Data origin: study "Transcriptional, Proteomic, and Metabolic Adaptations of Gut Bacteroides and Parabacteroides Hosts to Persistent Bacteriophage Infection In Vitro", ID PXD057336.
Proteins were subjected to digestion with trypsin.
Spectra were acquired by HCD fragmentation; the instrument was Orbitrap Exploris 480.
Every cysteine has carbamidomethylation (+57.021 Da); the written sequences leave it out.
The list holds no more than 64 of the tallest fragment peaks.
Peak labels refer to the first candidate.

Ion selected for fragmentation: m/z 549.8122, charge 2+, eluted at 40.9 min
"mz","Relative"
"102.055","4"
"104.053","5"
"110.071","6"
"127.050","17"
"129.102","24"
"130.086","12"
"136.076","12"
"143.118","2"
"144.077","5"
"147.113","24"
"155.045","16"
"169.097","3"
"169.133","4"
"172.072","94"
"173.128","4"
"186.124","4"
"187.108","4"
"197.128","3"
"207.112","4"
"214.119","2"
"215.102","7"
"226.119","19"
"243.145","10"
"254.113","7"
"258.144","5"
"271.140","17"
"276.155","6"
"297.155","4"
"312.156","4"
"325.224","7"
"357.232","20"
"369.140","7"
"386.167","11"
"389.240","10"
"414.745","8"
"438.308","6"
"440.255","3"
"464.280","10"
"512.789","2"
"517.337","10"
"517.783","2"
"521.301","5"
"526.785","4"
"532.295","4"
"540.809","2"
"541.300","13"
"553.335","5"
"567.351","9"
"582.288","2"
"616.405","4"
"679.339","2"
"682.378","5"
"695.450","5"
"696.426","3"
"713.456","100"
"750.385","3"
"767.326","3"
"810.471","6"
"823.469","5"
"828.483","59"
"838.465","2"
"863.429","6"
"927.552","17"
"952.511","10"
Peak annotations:
y1	147.113
y2	276.155
y3	389.240
y4	517.337
y5	616.405
y6	713.456
y6++	357.232
y7	828.483
y7++	414.745
y8	927.552
y8++	464.280
y9++	521.301
b2	172.072
b3	271.140
b4	386.167
b6	582.288
b8	823.469
b9	952.511
y1-H2O	129.102
y1-NH3	130.086
y2-H2O	258.144
y6-H2O	695.450
y6-NH3	696.426
y7-H2O	810.471
y9-NH3++	512.789
b2-NH3	155.045
b3-NH3	254.113
b4-NH3	369.140
a2	144.077
a3	243.145
prec-H2O++	540.809
prec-NH3++	541.300
internal PV-CO	169.133
internal NV-CO	186.124
internal VD-CO	187.108
internal PV	197.128
internal NV	214.119
internal VD	215.102
internal VDP	312.156
internal PVK	325.224
internal PVKL	438.308
internal PVKLE	567.351
immonium E	102.055
Likeliest peptide: GNVDPVKLEK
Assignment confidence: 99%
Other possibilities: -
Elemental formula: C48H83N13O16
Mass error: +1.6 ppm
Intensity explained: 84%
Bonds covered: 9 of 9
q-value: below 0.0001